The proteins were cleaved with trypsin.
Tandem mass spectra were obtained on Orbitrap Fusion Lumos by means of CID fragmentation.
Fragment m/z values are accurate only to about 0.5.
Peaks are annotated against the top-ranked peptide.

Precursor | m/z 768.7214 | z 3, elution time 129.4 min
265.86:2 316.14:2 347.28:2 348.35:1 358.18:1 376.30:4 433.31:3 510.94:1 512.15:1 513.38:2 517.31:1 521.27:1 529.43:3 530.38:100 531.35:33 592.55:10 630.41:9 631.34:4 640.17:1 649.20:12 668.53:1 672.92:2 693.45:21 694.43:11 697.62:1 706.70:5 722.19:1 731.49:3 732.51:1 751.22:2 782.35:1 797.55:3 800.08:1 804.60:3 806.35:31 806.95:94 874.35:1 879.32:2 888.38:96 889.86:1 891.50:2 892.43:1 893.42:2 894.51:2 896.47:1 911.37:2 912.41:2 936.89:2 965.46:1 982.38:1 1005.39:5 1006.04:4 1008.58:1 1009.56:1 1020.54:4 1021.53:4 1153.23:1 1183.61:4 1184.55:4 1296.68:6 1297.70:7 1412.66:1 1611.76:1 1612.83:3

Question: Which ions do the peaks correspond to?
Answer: 376.30 is y1 +K(+229.16) | 433.31 is y2 +G | 530.38 is y3 +P | 693.45 is y4 +Y | 630.41 is b4 | 731.49 is b5 +T | 891.50 is b6 +C(+57.02) | 1020.54 is b7 +E | 1183.61 is b8 +Y | 592.55 is b8++ | 1296.68 is b9 +L | 649.20 is b9++ | 1611.76 is b12 +DEA | 806.35 is b12++ | 888.38 is b13++ +Y | 797.55 is b12-H2O++ | 531.35 is y3 M+1 | 631.34 is b4 M+1 | 694.43 is y4 M+1 | 732.51 is b5 M+1 | 892.43 is b6 M+1

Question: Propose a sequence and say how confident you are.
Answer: (+229.16)-ESAITC(+57.02)EYLDEAYPGK(+229.16)
Certainty: 0.99